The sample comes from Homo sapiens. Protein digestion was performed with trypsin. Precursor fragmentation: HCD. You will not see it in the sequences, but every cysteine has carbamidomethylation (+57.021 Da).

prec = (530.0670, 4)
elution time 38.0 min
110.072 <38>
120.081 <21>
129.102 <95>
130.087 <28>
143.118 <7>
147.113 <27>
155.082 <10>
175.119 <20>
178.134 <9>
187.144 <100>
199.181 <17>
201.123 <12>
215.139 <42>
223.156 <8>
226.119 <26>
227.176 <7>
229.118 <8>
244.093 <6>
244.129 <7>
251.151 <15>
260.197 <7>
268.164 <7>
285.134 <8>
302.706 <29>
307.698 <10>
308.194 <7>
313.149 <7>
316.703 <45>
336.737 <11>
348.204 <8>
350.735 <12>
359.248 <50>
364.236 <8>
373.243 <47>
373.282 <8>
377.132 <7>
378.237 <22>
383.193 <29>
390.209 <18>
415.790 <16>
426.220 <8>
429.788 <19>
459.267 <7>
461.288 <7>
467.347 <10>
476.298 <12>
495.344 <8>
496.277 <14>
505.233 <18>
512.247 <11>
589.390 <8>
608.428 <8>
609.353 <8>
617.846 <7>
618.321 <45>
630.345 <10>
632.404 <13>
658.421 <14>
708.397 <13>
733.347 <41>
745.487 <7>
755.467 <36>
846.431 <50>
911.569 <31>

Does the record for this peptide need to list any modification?
No reportable modification.

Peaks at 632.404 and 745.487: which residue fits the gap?
The gap amounts to 113.083; the matching residue is leucine or isoleucine (L/I) at residue mass 113.084.

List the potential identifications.
RKPLHLISSSDKPGLDLLK (confidence 99%)

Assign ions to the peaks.
110.072  immonium H
129.102  y1-18
130.087  y1-17
147.113  y1
187.144  y3^2+
260.197  y2
268.164  PGL internal
307.698  b5-18^2+
316.703  b5^2+
348.204  PLH internal
364.236  b6-18^2+
373.243  b6^2+
373.282  y3
377.132  SSSD internal
378.237  y7^2+
383.193  PGLD internal
429.788  b7^2+
461.288  PLHL internal
467.347  a4
476.298  KPLH internal
495.344  b4
496.277  PGLDL internal
617.846  b11^2+
630.345  y12^2+
632.404  b5
745.487  b6
755.467  y7